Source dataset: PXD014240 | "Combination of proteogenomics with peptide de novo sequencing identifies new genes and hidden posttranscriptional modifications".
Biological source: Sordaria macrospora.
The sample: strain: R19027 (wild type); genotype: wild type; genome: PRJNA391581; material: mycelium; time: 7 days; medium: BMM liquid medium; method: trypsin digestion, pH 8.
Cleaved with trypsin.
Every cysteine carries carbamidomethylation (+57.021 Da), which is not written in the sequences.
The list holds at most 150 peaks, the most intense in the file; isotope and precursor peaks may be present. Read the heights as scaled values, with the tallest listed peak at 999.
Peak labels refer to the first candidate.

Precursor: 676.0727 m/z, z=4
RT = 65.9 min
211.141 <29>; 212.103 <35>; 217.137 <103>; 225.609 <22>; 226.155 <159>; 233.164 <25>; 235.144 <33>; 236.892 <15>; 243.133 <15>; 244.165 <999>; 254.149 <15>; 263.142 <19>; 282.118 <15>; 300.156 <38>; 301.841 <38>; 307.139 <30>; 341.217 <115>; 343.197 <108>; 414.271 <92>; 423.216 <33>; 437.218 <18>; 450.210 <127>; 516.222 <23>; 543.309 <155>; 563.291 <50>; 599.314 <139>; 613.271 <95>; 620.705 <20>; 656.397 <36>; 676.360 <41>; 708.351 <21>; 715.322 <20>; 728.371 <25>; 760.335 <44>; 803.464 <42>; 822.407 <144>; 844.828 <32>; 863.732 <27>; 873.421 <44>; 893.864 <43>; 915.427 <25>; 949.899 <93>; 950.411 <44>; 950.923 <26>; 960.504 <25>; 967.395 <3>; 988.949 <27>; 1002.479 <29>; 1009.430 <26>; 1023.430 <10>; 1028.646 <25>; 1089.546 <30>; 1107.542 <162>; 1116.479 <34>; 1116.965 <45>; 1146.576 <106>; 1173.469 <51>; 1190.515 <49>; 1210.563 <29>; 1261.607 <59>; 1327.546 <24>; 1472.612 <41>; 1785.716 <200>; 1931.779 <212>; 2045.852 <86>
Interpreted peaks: 244.165: y2, 226.155: y2-H2O, 543.309: y5, 450.210: int PAGSH, 1146.576: y11, 613.271: int PAGSHY, 949.899: b18²⁺, 414.271: y4, 2045.852: b19, 1261.607: y12, 563.291: b6, 873.421: b8, 803.464: y7, 300.156: int IEG, 656.397: y6, 1089.546: y10, 211.141: b2, 1210.563: y22²⁺, 708.351: b7-H2O, 437.218: b8²⁺, 243.133: int IE, 282.118: int GSH, 1023.430: b19²⁺
Candidates, best first:
1. LPAGSHYFIEMGHN(+0.98)GNGDFIEGIPK: strong, 95%
Calculated mass: 2700.2642 Da
Precursor error: -0.9 ppm
Matched intensity: 52%
Protein: Extracellular serine-rich protein (SMACR_08770, A0A8S8ZLK9)
Residues: 300-324
Protein's organism: Sordaria macrospora
Measured neutral mass: 2700.262 Da
Stretches of unproven order: L1-P2, G4-H6, Y7-F8, I9-H13, N16-D18, G22-I23, P24-K25